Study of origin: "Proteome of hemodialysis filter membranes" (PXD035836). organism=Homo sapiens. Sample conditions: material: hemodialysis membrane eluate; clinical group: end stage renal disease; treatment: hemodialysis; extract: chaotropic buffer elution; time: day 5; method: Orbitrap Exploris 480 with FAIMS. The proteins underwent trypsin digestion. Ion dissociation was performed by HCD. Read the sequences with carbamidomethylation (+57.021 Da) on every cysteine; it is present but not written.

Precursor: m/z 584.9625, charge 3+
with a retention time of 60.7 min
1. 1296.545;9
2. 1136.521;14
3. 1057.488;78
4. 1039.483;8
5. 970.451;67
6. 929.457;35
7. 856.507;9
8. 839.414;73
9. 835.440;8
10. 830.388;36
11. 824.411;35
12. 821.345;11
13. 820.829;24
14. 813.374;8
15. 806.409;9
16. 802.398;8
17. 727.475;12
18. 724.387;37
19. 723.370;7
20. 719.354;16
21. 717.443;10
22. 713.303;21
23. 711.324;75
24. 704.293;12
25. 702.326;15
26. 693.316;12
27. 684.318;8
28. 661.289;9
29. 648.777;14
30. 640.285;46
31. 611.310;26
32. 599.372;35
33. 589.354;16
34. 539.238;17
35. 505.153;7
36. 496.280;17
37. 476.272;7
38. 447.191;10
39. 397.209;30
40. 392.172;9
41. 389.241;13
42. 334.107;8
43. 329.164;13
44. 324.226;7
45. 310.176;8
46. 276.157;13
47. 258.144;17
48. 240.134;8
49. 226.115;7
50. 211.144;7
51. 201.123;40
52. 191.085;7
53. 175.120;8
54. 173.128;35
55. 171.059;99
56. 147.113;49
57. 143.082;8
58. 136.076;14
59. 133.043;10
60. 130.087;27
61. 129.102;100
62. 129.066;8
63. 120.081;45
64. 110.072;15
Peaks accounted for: 711.324 y6; 640.285 y5; 120.081 imm. F; 830.388 b7; 824.411 y7; 929.457 b8; 539.238 y4; 702.326 b6; 693.316 y6-H2O; 133.043 imm. C(cam); 392.172 y3; 806.409 y7-H2O; 802.398 a7; 684.318 b6-H2O; 813.374 b7-NH3; 175.120 y1; 211.144 b2-NH3
Best hit: KVETEDQVLATFCGR (near certain)
Monoisotopic mass: 1751.8512 Da | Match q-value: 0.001 | Measured neutral mass: 1751.866 Da | Termini: one end was not made by the enzyme | Residues the ladder does not order: K1-D6, C13-G14